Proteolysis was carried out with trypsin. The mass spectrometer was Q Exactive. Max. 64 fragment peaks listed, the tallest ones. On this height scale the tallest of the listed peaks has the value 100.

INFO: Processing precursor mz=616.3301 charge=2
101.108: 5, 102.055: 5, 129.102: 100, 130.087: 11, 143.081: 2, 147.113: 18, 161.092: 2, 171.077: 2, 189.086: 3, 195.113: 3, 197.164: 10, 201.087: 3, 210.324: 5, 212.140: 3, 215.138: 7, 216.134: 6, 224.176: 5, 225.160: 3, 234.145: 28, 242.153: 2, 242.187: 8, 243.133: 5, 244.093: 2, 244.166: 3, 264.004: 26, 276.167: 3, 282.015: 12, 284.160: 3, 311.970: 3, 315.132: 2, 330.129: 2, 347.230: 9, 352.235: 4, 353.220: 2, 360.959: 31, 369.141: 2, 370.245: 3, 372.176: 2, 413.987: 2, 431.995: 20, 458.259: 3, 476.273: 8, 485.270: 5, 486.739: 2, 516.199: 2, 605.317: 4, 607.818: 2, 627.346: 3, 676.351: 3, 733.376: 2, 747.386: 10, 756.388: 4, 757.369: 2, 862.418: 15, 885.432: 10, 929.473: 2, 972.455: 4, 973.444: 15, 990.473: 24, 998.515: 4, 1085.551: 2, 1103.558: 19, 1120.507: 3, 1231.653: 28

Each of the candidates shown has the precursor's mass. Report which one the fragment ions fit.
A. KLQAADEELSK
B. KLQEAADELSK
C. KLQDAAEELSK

The peptide is KLQDAAEELSK (C). Per candidate, the matched b and y ions number 15 for A, 14 for B and 18 for C.

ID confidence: almost certain, 99%
Marked peaks: 147.11 y1+, 234.15 y2+, 347.23 y3+, 476.27 y4+, 605.32 y5+, 676.35 y6+, 747.39 y7+, 862.42 y8+, 990.47 y9+, 1103.56 y10+, 242.19 b2+, 370.25 b3+, 485.27 b4+, 627.35 b6+, 756.39 b7+, 885.43 b8+, 998.52 b9+, 1085.55 b10+, 129.10 y1-H2O+, 130.09 y1-NH3+, 216.13 y2-H2O+, 458.26 y4-H2O+, 972.46 y9-H2O+, 973.44 y9-NH3+, 486.74 y9-H2O++, 224.18 b2-H2O+, 225.16 b2-NH3+, 352.24 b3-H2O+, 353.22 b3-NH3+, 101.11 a1+, 607.82 prec-NH3++, 1231.65 prec+, 143.08 internal AA, 201.09 internal AE, 215.14 internal EL-CO, 243.13 internal EL, 244.09 internal QD, 315.13 internal QDA, 330.13 internal AEE, 372.18 internal EEL, 102.06 immonium E